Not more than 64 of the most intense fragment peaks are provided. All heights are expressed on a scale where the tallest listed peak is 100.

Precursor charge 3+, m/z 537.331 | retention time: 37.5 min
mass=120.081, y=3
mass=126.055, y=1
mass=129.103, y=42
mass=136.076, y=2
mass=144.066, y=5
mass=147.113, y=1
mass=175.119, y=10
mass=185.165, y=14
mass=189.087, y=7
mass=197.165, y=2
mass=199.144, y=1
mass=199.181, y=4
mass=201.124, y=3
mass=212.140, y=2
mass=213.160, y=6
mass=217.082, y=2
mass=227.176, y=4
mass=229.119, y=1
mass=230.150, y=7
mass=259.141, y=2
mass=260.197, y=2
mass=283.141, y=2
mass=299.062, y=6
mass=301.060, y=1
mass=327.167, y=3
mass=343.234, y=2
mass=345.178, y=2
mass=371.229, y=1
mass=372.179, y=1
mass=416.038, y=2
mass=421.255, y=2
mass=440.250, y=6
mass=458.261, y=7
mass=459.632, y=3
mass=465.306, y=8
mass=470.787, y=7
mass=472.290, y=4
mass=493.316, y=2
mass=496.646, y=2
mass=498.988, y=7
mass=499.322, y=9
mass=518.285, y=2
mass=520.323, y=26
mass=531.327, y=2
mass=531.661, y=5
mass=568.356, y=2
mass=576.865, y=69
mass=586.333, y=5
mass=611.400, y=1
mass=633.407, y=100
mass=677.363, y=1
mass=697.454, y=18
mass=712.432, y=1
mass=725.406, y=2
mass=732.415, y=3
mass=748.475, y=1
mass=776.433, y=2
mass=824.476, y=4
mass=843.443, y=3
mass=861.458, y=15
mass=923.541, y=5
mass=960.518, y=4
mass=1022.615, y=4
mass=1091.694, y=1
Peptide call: DTKLIVVVRNPVTR
Match confidence: confident, 99%
Elemental formula: C71H128N22O20
Matched intensity: 75%
Bonds covered: 10 of 13
Residues whose order the peaks leave open: V8-R9, P11-T13
Peak identities: {"y1+ +R": 175.119, "y4+ +PVT": 472.290, "y5+ +N": 586.333, "y7++ +VR": 421.255, "y8++ +V": 470.787, "y9++ +V": 520.323, "y10++ +I": 576.865, "y11++ +L": 633.407, "y12++ +K": 697.454, "y12+++": 465.306, "y13+++ +T": 498.988, "b2+ +DT": 217.082, "b3+ +K": 345.178, "b4+ +L": 458.261, "y2-NH3+": 259.141, "y6-NH3+": 725.406, "y7-NH3+": 824.476, "y8-NH3+": 923.541, "y9-NH3+": 1022.615, "y10-NH3++": 568.356, "b3-H2O+": 327.167, "b4-H2O+": 440.250, "a2+": 189.087, "prec-H2O+++": 531.327, "int. IV-CO": 185.165, "int. VV": 199.144, "int. LI-CO": 199.181, "int. VT": 201.124, "int. TK-H2O": 212.140, "int. IV": 213.160, "int. LI": 227.176, "int. TK": 230.150, "int. TKL": 343.234, "y13+++ isotope": 499.322}

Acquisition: Sample species: Homo sapiens. Method used for fragmentation: HCD.